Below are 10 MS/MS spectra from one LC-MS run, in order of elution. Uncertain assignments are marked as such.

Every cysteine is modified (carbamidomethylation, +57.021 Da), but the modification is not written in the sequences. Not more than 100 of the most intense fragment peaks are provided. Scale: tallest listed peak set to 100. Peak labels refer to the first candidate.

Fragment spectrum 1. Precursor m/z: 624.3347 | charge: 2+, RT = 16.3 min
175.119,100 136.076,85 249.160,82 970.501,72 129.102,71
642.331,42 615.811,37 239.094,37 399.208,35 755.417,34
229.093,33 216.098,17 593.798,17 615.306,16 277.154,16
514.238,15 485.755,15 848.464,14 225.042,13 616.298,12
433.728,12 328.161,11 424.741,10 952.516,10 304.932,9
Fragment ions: 175.119 y1 +R, 399.208 y3 +SH, 514.238 y4 +D, 642.331 y5 +K, 755.417 y6 +L, 970.501 y8 +SQ, 485.755 y8^2+, 277.154 b2 +YI, 848.464 b7, 433.728 y7-NH3^2+, 249.160 a2, 615.306 precursor-NH3^2+, 216.098 internal SQ, 136.076 imm(Y), 615.811 precursor-NH3^2+ M+1
Proposed sequence: YISQLKDSHR via the M+1 peak - 99%
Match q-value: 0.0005 | Protein: Coatomer subunit epsilon (DPMN_073255, A0A9D4BYP7) | Order not shown by the fragments: Y1-I2, S3-Q4, S8-H9

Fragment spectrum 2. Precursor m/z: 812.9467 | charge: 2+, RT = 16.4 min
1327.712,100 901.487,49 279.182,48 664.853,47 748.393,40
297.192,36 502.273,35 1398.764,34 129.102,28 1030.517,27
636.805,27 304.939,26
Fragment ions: 502.273 y4, 901.487 y8, 1030.517 y9 +E, 1327.712 y12 +PTV, 748.393 y14^2+ +PA, 297.192 b3 +KPA, 279.182 b3-H2O
Proposed sequence: KPAPTVEGKVDQAQR via the M+1 peak - 90%
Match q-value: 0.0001 | Protein: Vinculin (DPMN_012852, A0A9D4N7T8) | Order not shown by the fragments: P2-A3, P4-V6, G8-D11, Q12-R15

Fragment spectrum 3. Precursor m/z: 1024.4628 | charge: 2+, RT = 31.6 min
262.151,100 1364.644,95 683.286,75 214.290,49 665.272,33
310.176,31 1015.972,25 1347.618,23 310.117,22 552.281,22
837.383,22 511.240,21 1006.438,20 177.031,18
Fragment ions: 310.176 y2 +YK, 552.281 y4 +NQ, 1364.644 y11, 837.383 y14^2+ +HGD, 511.240 b4, 683.286 b6 +GD, 1347.618 y11-NH3, 665.272 b6-H2O, 310.117 internal HGD
Proposed sequence: EMLHGDPDREDVTNQYK via the M+1 peak - 90%
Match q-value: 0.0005 | Order not shown by the fragments: E1-L3, G5-D6, P7-T13, N14-Q15, Y16-K17

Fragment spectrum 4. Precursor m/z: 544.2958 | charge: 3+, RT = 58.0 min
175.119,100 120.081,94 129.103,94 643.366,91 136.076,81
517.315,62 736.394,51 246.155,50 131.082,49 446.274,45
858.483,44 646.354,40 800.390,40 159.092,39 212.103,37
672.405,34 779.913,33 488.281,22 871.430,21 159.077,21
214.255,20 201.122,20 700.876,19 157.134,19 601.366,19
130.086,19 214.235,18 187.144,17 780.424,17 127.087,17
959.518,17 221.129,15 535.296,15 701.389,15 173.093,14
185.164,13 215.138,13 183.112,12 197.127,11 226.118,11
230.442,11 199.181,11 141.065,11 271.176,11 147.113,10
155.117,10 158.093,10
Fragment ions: 175.119 y1 +R, 246.155 y2 +A, 446.274 y4 +SL, 517.315 y5 +A, 646.354 y6 +E, 959.518 y9 +EAL, 643.366 y12^2+ +ARV, 700.876 y13^2+ +D, 736.394 y14^2+ +A, 779.913 y15^2+ +S, 159.077 b2 +AS, 800.390 b8, 871.430 b9 +A, 158.093 y1-NH3, 141.065 b2-H2O, 212.103 b3-H2O, 131.082 a2, 183.112 internal SL-H2O, 201.122 internal SL
Proposed sequence: ASADARVEALEASLAR via the M+1 peak - 90%
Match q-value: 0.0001 | Protein: Paramyosin (DPMN_112278, A0A9D4QQI0) | Order not shown by the fragments: A5-V7, S13-L14

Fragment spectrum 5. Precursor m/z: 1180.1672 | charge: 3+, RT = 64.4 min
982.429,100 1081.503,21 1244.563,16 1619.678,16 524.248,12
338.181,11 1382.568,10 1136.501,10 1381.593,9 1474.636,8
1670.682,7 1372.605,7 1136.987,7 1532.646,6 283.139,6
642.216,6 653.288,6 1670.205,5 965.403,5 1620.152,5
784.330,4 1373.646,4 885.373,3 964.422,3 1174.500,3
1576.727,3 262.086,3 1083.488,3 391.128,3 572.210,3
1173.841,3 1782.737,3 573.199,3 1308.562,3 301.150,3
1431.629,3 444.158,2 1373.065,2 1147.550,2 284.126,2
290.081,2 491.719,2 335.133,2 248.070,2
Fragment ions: 338.181 y2 +YR, 524.248 y4 +GE, 653.288 y5 +E, 784.330 y6 +M, 885.373 y7 +T, 982.429 y8 +P, 491.719 y8^2+, 1081.503 y9 +V, 1244.563 y10 +Y, 1372.605 y11 +Q, 1532.646 y12 +C, 1619.678 y13 +S, 1782.737 y14 +Y, 1136.501 y18^2+, 1381.593 y22^2+, 1474.636 y24^2+ +SV, 301.150 b3 +QAT, 964.422 y8-H2O, 965.403 y8-NH3, 1373.065 y22-NH3^2+, 283.139 b3-H2O, 284.126 b3-NH3, 444.158 b4-NH3, 572.210 b5-H2O, 573.199 b5-NH3, 1173.841 precursor-H2O^3+, 248.070 internal SC, 262.086 internal TC, 290.081 internal CE, 391.128 internal TCE
Proposed sequence: QATCESVFNNDRTMTYSCQYVPTMEGEYR via the M+1 peak - 98%
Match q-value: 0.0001 | Protein: Uncharacterized protein (DPMN_118122, A0A9D4JN80) | Order not shown by the fragments: Q1-T3, C4-E5, S6-V7, F8-D11, R12-T15, G26-E27, Y28-R29

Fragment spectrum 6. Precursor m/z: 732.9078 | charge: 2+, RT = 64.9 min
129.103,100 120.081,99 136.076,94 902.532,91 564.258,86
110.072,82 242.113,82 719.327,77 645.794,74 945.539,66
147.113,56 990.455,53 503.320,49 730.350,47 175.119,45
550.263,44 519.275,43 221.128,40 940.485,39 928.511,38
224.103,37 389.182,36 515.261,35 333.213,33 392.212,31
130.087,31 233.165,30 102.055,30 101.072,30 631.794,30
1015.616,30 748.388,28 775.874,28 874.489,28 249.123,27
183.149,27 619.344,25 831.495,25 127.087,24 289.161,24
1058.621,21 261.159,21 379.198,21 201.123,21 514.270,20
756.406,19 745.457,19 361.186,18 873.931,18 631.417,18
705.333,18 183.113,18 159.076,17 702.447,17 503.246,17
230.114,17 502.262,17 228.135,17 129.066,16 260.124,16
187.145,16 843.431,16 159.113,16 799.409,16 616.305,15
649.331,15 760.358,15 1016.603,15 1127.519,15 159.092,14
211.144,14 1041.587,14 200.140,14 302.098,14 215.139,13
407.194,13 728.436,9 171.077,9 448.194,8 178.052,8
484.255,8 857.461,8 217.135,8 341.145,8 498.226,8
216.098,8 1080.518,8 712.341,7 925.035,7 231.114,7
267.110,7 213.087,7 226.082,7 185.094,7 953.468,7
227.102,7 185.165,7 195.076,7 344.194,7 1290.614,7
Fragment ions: none
Proposed sequence: unassigned

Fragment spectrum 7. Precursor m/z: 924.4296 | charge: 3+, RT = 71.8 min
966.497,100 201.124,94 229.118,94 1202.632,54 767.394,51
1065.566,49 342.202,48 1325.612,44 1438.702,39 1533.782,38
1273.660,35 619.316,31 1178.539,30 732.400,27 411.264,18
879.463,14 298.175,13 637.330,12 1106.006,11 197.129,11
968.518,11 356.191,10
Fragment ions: 619.316 y5, 732.400 y6 +L, 879.463 y7 +F, 966.497 y8 +S, 1065.566 y9 +V, 1202.632 y10 +H, 1273.660 y11 +A, 637.330 y11^2+, 1533.782 y13 +PY, 767.394 y13^2+, 1106.006 y20^2+, 229.118 b2 +DI, 342.202 b3 +L, 201.124 a2
Proposed sequence: DILAM[Oxidation]DDSGTSDPYAHVSFLTQSQR via the M+1 peak - 90%
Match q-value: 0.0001 | Protein: C2 domain-containing protein (DPMN_167855, A0A9D4EZK8) | Order not shown by the fragments: D1-I2, A4-M5, D6-D12, P13-Y14, T21-R25

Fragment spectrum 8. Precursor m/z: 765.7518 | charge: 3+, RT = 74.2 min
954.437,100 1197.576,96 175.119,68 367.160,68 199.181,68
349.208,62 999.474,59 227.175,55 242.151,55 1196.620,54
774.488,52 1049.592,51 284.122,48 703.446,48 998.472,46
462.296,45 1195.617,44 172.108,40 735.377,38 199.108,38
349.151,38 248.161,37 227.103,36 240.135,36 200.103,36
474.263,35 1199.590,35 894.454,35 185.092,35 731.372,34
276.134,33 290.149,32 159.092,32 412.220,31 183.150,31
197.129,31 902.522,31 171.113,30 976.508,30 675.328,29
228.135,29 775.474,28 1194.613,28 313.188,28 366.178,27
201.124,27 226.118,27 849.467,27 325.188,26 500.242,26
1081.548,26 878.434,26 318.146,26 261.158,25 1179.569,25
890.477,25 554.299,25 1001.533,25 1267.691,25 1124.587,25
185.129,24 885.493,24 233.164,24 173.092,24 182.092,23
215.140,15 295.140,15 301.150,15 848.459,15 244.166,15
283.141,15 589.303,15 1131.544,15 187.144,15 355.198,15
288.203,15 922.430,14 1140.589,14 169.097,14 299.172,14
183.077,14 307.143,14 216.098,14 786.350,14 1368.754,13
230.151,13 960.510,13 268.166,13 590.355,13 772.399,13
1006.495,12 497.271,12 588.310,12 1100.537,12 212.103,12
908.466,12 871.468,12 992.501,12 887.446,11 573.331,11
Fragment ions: 248.161 y2 +TK, 349.208 y3 +T, 462.296 y4 +I, 590.355 y5 +Q, 703.446 y6 +L, 902.522 y8 +QA, 1049.592 y9 +F, 1267.691 y11 +AF, 1368.754 y12 +T, 890.477 y16^2+, 200.103 b2 +QA, 301.150 b3 +T, 230.151 y2-H2O, 573.331 y5-NH3, 885.493 y8-NH3, 182.092 b2-H2O, 183.077 b2-NH3, 283.141 b3-H2O, 284.122 b3-NH3, 497.271 b5-H2O, 554.299 b6-H2O, 908.466 b9-H2O, 1081.548 b11-NH3, 172.108 a2, 268.166 internal LGP, 313.188 internal QAL, 355.198 internal PEK, 412.220 internal GPEK
Proposed sequence: QATTLGPEKTAFFQALQITTK via the M+1 peak - 99%
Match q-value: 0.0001 | Protein: Large ribosomal subunit protein uL10 (DPMN_073037, A0A9D4HDA6) | Order not shown by the fragments: Q1-A2, T4-L5, G6-K9, A11-F12, Q14-A15, T20-K21

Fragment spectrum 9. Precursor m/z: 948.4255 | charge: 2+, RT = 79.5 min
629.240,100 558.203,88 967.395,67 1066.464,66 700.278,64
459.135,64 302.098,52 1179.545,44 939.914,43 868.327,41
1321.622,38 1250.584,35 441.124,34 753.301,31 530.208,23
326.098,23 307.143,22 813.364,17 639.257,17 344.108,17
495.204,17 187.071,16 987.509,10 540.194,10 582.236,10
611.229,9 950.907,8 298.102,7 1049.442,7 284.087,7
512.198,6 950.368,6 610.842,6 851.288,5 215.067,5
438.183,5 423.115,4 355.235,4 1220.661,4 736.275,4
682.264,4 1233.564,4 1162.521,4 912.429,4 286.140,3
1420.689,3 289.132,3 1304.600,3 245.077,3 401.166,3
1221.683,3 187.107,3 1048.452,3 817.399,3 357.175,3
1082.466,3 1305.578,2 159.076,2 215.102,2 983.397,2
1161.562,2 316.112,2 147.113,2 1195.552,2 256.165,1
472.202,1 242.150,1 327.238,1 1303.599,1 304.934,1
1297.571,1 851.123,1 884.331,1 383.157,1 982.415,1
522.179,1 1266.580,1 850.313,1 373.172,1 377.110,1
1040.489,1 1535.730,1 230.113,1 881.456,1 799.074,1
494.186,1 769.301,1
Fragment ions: 147.113 y1 +K, 307.143 y2 +C, 438.183 y3 +M, 495.204 y4 +G, 582.236 y5 +S, 639.257 y6 +G, 753.301 y7 +N, 868.327 y8 +D, 967.395 y9 +V, 1066.464 y10 +V, 1179.545 y11 +L, 1250.584 y12 +A, 1321.622 y13 +A, 1420.689 y14 +V, 187.071 b2 +AD, 302.098 b3 +D, 289.132 y2-H2O, 736.275 y7-NH3, 850.313 y8-H2O, 950.368 y9-NH3, 1048.452 y10-H2O, 1049.442 y10-NH3, 1162.521 y11-NH3, 1233.564 y12-NH3, 1303.599 y13-H2O, 1304.600 y13-NH3, 284.087 b3-H2O, 159.076 a2, 187.107 internal DV-CO, 215.102 internal DV, 242.150 internal VAA, 256.165 internal AAL, 286.140 internal DVA, 355.235 internal VAAL, 357.175 internal DVAA
Proposed sequence: ADDGDVAALVVDNGSGMCK via the M+2 peak - 99%
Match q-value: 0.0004 | Protein: Uncharacterized protein (DPMN_090898, A0A9D4L125) | Order not shown by the fragments: A1-D2, G4-D5

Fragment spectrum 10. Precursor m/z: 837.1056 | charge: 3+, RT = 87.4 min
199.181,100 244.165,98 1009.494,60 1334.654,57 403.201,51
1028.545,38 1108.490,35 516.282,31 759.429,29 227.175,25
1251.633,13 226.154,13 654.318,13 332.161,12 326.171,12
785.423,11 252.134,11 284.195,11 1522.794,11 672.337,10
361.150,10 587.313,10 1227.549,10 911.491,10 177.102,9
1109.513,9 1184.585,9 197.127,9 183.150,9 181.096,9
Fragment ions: 244.165 y2 +PK, 759.429 y7, 227.175 b2 +IL, 284.195 b3 +G, 1009.494 b10, 1334.654 b13 +PID, 226.154 y2-H2O, 199.181 a2, 326.171 internal PID, 332.161 internal PAY, 516.282 internal PAYAI
Proposed sequence: ILGFADAAIDPIDFPTAPAYAIPK, carrying a sodium ion in place of a proton (+21.982 Da) at an undetermined site - 40% or something unlisted - 60%

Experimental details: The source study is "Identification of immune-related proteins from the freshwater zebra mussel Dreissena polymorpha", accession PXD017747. The sample was prepared from Dreissena polymorpha. Hemolymph centrifuged into hemocytes (Tri-reagent extraction) and plasma (acetone precipitation); short SDS-PAGE migration, single band, trypsin digestion; nanoLC C18 90 min gradient, Q Exactive HF data-dependent Top20, spectral counting. Proteins were cut into peptides with trypsin. Spectra were acquired on Q Exactive HF.